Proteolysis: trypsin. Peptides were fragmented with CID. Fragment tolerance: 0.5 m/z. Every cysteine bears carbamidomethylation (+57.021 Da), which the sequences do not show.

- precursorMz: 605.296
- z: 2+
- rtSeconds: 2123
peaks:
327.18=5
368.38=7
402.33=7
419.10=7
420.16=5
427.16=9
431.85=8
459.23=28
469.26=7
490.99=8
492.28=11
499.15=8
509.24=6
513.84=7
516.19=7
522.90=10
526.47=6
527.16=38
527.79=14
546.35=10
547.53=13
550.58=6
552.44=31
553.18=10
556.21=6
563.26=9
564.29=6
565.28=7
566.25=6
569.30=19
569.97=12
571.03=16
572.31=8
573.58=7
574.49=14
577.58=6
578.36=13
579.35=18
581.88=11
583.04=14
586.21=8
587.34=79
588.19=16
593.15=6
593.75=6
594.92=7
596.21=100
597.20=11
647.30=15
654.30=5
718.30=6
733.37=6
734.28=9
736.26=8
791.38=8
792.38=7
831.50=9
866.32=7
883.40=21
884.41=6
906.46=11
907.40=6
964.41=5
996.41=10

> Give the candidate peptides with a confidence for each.
#1 GVFDGSTSGGVAR [0.99]

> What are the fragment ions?
y4 402.33 | y5 +G 459.23 | y6 +S 546.35 | y7 +T 647.30 | y8 +S 734.28 | y9 +G 791.38 | y10 +D 906.46 | y11 2+ +F 527.16 | b4 419.10 | b6 +GS 563.26 | b11 964.41 | y3-H2O 327.18 | b8-H2O 733.37 | p-H2O 2+ 596.21 | y10 isotope 907.40

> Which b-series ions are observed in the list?
b4, b6 and b11.

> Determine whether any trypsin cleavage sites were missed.
No missed cleavages.

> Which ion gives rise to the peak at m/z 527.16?
m/z 527.16 represents y11 2+, namely the last 11 residues (FDGSTSGGVAR), charge 2+.